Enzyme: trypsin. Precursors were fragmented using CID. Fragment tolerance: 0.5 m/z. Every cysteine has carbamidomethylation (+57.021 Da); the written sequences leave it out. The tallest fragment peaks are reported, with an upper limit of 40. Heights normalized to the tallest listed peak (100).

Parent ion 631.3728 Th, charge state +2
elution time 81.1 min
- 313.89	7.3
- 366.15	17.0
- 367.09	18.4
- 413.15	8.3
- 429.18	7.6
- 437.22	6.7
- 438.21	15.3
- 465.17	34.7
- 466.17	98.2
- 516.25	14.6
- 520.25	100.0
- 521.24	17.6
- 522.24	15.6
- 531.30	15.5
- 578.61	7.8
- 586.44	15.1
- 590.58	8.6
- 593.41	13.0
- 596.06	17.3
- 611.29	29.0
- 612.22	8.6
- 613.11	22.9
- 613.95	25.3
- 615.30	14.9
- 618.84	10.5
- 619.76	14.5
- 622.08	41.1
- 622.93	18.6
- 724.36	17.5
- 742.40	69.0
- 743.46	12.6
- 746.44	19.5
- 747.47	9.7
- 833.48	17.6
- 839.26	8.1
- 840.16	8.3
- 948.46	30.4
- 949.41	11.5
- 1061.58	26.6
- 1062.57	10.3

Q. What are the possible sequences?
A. SLLDSILPIYK, 99%

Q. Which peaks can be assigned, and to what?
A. 429.18 [b4], 516.25 [b5], 520.25 [y4], 521.24 [y4 13C], 531.30 [y9²⁺], 611.29 [b6-H2O], 612.22 [b6-H2O 13C], 622.08 [prec-H2O²⁺], 724.36 [b7-H2O], 742.40 [b7], 743.46 [b7 13C], 746.44 [y6], 747.47 [y6 13C], 833.48 [y7], 948.46 [y8], 949.41 [y8 13C], 1061.58 [y9], 1062.57 [y9 13C]

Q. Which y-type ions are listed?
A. y4, y6, y7, y8 and y9.

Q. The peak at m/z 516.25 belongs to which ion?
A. m/z 516.25 = b5; the first 5 residues (SLLDS), charge 1+.

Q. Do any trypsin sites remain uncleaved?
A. No.